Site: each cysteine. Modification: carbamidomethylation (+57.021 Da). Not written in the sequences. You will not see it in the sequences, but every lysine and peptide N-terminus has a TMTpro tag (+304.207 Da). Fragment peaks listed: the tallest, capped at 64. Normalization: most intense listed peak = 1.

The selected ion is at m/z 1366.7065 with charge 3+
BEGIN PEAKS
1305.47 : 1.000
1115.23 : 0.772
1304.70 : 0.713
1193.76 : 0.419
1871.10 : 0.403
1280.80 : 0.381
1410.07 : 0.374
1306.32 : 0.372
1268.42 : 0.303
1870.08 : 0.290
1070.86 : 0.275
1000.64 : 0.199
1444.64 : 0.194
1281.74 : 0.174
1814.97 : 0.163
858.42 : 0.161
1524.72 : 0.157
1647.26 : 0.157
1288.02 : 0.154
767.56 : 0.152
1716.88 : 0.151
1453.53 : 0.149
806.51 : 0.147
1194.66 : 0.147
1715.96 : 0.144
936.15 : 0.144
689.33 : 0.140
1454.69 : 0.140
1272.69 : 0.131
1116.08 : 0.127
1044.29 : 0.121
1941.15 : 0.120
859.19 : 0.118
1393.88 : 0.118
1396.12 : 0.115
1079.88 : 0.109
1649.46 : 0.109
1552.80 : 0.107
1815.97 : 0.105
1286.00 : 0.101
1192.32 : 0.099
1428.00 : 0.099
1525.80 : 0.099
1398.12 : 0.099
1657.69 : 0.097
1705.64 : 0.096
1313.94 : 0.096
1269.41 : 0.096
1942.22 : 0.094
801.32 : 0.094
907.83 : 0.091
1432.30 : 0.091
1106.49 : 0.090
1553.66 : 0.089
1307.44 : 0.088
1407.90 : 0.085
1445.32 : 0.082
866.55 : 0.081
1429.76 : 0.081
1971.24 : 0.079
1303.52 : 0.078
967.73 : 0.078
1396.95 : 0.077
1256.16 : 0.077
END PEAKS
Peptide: GISEDSHLESLQDVGQSAAPTFMISPETVTGTGK
Confidence: confident
Molecular formula: C164[13C]14H287N41[15N]4O62S; Monoisotopic mass: 4097.0760 Da; Mass error: +5.3 ppm; Matched intensity: 54%; Bond coverage: 16 of 33; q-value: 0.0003; Protein: Microtubule-associated protein 4 (MAP4, P27816); Neutral mass: 4097.098 Da
Assignments: 767.56: y5; 866.55: y6; 967.73: y7; 1193.76: y9; 1280.80: y10; 1393.88: y11; 1870.08: y15; 1941.15: y16; 1192.32: y21++; 1313.94: y23++; 1647.26: y29++; 806.51: b5; 1272.69: b9; 1715.96: b13; 858.42: b13++; 1814.97: b14; 1000.64: b16++; 1044.29: b17++; 1079.88: b18++; 1115.23: b19++; 1288.02: b22++; 1410.07: b24++; 1453.53: b25++; 1304.70: y23-H2O++; 1194.66: y9 iso1; 1281.74: y10 iso1; 1815.97: b14 iso1; 1871.10: y15 iso1; 1942.22: y16 iso1

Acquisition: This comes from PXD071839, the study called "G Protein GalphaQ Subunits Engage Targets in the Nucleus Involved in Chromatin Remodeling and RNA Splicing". Sample source (organism): Homo sapiens. The sample: strain: HEK293A; material: cells; extract: streptavidin pulldown of biotinylated proteins; multiplexed conditions: Galphaq(Q209L)-TurboID, Galphaq(wild type)-TurboID, TurboID-CaaX control. Digest: trypsin. How were the spectra acquired? On Orbitrap Fusion, using CID. MS2 resolution: low (0.5 m/z tolerance).